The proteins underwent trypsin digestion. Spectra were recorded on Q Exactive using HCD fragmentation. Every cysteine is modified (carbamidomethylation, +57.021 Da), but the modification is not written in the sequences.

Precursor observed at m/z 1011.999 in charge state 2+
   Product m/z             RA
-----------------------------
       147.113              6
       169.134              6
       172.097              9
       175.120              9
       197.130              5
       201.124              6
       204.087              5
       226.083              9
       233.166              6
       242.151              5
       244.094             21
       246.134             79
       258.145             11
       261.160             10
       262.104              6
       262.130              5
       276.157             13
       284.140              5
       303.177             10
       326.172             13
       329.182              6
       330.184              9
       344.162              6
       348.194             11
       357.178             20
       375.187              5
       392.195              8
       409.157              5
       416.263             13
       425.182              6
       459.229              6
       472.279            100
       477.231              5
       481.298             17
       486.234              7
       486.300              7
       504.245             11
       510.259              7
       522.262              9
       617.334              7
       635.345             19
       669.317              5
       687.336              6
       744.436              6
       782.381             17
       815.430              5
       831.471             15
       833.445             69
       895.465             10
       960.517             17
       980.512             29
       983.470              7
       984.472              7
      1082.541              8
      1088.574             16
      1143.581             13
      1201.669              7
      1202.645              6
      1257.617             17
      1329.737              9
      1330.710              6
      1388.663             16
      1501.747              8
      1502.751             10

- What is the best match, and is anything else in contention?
  * SSSLFLMNYFPTYPVEK (high, 99%)

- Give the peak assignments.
  y1 147.113 | internal-PV-CO 169.134 | internal-PV 197.130 | internal-SL 201.124 | internal-LF-CO 233.166 | b3-H2O 244.094 | y2-H2O 258.145 | internal-LF 261.160 | b3 262.104 | y2 276.157 | internal-PVE 326.172 | internal-SLF-H2O 330.184 | internal-SLF 348.194 | b4-H2O 357.178 | b4 375.187 | internal-MNY 409.157 | internal-NYF 425.182 | internal-PTYP 459.229 | y4 472.279 | b5-H2O 504.245 | b5 522.262 | b6-H2O 617.334 | b6 635.345 | internal-PTYPVE 687.336 | y7-H2O 815.430 | y7 833.445 | y8 980.512 | y9 1143.581 | y10 1257.617 | b12 1388.663 | y12 1501.747 | y12 M+1 1502.751

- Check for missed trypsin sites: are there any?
  Missed cleavages: none.

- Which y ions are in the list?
  y1, y2, y4, y7, y8, y9, y10 and y12.

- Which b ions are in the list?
  b3, b4, b5, b6 and b12.